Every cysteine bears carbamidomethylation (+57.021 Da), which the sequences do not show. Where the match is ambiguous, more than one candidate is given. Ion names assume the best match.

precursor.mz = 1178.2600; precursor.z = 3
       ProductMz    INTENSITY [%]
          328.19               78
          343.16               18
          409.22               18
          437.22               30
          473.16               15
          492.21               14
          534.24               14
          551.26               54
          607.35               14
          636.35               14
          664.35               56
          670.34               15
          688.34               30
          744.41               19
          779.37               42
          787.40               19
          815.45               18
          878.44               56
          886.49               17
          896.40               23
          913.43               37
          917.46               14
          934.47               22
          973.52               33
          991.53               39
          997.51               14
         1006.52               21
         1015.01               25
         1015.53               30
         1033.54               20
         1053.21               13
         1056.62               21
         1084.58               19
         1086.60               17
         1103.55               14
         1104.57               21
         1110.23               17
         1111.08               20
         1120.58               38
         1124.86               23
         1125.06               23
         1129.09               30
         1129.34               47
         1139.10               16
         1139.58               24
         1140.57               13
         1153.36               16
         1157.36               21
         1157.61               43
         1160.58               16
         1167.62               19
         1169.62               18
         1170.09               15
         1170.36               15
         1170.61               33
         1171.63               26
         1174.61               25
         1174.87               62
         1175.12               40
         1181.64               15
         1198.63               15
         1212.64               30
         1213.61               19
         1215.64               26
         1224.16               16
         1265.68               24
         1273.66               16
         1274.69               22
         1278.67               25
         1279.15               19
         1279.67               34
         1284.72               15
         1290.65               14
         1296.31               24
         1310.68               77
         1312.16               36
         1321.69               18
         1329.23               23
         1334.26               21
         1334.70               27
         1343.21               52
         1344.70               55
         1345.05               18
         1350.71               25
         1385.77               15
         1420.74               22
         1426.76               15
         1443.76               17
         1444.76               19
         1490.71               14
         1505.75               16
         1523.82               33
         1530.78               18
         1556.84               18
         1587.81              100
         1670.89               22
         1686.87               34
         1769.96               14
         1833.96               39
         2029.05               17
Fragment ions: 607.35 y5, 744.41 y6 +H, 815.45 y7 +A, 886.49 y8 +A, 973.52 y9 +S, 1086.60 y10 +L, 1215.64 y11 +E, 1344.70 y12 +E, 1443.76 y13 +V, 1530.78 y14 +S, 1587.81 y15 +G, 1686.87 y16 +V, 1833.96 y17 +F, 917.46 y17^2, 1139.10 y21^2, 1212.64 y22^2 +F, 1310.68 y24^2 +PV, 328.19 b3 +VLD, 670.34 b6 +IND, 913.43 b8 +NE, 1198.63 y11-NH3, 664.35 y12-NH3^2, 1523.82 y15-CH4SO, 1769.96 y17-CH4SO, 1015.53 y19-H2O^2, 1278.67 y24-CH4SO^2, 896.40 b8-NH3, 1505.75 b28-NH3^2, 343.16 int. DIN, 492.21 int. FTQD, 688.34 int. PVFTQD, 1444.76 y13 M+1
ID: VLDINDNEPVFTQDVFVGSVEELSAAHTLVM[Oxidation]K, 0.99
Chemical formula: C156H246N38O53S
Monoisotopic mass: 3531.7443 Da
Share of listed intensity explained: 37%
Bond coverage: 18 of 31
Taxon: Homo sapiens
Measured neutral mass: 3531.758 Da

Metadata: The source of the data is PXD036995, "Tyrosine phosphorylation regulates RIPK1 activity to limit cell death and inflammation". Sample species: Homo sapiens. Sample conditions: strain: HEK293T; material: cells; genotype: overexpression of Flag-tagged human RIPK1; treatment: anti-Flag pull-down of Flag-RIPK1; extract: anti-Flag immunoprecipitate, in-gel tryptic digest. Peptides were generated by digestion with trypsin. MS instrument: Orbitrap Fusion | fragmentation: HCD.